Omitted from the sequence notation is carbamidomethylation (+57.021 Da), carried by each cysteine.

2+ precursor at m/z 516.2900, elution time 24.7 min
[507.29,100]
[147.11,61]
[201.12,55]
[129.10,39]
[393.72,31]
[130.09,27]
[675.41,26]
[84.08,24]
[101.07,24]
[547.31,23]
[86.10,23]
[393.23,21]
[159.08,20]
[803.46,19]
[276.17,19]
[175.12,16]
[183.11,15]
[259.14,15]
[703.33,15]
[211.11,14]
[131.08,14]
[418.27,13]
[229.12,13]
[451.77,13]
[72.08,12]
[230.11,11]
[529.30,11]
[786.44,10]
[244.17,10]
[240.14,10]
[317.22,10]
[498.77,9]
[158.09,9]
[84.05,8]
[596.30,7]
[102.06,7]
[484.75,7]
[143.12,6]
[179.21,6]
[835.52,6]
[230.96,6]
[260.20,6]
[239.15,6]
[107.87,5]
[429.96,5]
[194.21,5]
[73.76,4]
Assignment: EVQKETGIK
Confidence: secure
PTMs: none
Explained intensity: 77%
Bond coverage: 8 of 8
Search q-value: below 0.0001
Source protein: Glutamate--tRNA ligase (gltX, P67021)
Protein's organism: Staphylococcus aureus
Fragment matches:
147.11 → y1
260.20 → y2
317.22 → y3
418.27 → y4
547.31 → y5
675.41 → y6
803.46 → y7
451.77 → y8++
229.12 → b2
129.10 → y1-H2O
130.09 → y1-NH3
529.30 → y5-H2O
786.44 → y7-NH3
393.23 → y7-H2O++
393.72 → y7-NH3++
211.11 → b2-H2O
596.30 → b5-H2O
102.06 → a1
201.12 → a2
507.29 → prec-H2O++
131.08 → internal-TG-CO
159.08 → internal-TG
72.08 → immonium V
84.05 → immonium E-H2O
84.08 → immonium K-NH3
86.10 → immonium L/I
101.07 → immonium Q

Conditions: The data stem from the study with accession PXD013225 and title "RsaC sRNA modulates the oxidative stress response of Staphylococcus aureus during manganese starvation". Sample organism: Staphylococcus aureus. Sample details: material: cytoplasmic proteins; method: label-free nanoLC-MS/MS. Digested with trypsin.